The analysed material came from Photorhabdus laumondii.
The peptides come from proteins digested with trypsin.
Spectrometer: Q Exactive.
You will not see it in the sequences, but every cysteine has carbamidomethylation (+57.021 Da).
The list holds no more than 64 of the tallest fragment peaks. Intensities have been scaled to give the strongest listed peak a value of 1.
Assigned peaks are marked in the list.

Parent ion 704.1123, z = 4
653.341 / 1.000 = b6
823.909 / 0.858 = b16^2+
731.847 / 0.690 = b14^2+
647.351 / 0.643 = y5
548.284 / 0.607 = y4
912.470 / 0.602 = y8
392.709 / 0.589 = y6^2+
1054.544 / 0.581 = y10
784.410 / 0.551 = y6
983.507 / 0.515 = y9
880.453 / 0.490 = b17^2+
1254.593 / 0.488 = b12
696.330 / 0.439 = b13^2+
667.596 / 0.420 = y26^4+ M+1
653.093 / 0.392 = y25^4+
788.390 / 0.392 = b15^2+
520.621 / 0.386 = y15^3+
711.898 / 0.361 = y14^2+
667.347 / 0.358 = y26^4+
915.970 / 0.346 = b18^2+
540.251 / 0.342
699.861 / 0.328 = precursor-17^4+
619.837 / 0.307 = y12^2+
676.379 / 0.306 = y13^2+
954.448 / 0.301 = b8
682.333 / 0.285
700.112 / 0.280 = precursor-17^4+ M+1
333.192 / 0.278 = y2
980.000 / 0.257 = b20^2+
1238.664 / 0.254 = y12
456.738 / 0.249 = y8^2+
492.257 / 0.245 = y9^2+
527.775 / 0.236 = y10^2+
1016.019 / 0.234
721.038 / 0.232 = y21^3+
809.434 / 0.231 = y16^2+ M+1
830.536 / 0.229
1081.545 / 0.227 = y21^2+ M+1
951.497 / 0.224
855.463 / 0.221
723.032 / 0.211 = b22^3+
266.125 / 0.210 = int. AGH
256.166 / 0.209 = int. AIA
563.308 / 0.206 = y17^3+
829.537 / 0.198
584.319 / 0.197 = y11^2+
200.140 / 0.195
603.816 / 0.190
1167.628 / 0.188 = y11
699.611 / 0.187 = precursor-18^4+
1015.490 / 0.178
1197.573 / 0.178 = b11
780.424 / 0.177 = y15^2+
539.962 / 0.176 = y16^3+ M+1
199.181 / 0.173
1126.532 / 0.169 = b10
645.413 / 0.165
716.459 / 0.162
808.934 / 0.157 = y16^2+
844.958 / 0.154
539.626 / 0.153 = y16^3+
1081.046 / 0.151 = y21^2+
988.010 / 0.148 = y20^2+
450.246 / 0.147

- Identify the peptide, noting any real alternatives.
  FGPTHIWDTAAGHAIAIAAGAHVTNWK, probability 99%